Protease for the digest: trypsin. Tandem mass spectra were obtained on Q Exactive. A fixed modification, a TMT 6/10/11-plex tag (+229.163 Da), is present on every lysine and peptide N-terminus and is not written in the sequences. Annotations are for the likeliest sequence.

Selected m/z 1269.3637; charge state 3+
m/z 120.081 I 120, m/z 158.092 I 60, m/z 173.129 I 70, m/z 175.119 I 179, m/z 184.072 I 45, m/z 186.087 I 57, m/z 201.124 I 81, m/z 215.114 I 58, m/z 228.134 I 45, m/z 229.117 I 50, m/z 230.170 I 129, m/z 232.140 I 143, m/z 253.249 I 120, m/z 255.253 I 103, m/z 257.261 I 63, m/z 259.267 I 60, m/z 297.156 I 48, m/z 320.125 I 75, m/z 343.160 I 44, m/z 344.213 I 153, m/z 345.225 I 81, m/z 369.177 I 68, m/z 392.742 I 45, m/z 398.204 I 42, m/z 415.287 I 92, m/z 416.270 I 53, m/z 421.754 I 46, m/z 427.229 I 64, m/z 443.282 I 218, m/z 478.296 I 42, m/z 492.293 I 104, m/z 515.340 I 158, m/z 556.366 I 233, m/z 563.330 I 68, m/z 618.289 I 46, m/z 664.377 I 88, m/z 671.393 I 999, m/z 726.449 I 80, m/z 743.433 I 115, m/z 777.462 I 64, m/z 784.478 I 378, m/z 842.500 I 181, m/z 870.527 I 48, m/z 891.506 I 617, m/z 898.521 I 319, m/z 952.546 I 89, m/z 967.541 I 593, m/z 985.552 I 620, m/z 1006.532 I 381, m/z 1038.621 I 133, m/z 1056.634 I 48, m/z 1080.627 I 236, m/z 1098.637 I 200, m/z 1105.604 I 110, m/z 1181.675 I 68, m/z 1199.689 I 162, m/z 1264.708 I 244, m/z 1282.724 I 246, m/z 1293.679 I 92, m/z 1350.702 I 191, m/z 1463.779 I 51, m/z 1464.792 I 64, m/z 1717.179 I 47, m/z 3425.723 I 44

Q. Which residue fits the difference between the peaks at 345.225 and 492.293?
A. With a residue mass of 147.068, phenylalanine (F) matches the gap of 147.068.

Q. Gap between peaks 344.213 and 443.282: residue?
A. The observed gap, 99.069, agrees with the residue mass of valine (V), 99.068.

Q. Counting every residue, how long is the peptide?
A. Peptide length = 35 residues.

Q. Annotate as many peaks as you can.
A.
y1 +R 175.12
y2 +G 232.14
y3 +L 345.23
y4 +F 492.29
y5 +A 563.33
y6 +T 664.38
y7 +L 777.46
y8 +N 891.51
y9 +D 1006.53
y10 +V 1105.60
y12 +ST 1293.68
y13 +G 1350.70
y14 +L 1463.78
b1 +N 344.21
b2 +V 443.28
b3 +L 556.37
b4 +D 671.39
b5 +I 784.48
b6 +N 898.52
b7 +S 985.55
b8 +L 1098.64
b9 +T 1199.69
y1-NH3 158.09
y2-NH3 215.11
b7-H2O 967.54
b8-H2O 1080.63
b9-H2O 1181.68
b10-H2O 1282.72
a2 415.29
a6 870.53
int SL-CO 173.13
int GQ 186.09
int SL 201.12
int IN 228.13
int LD 229.12
int GFD 320.13
int DIN 343.16
imm F 120.08
intact tag 230.17
y14 M+1 1464.79

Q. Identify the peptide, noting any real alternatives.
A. NVLDINSLTTVGGVIGQGFDILGSTVDNLTAFLGR
Confidence: confident, 99%

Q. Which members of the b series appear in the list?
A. b1, b2, b3, b4, b5, b6, b7, b8 and b9.

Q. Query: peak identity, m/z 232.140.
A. m/z 232.140 represents y2, namely the last 2 residues (GR), charge 1+.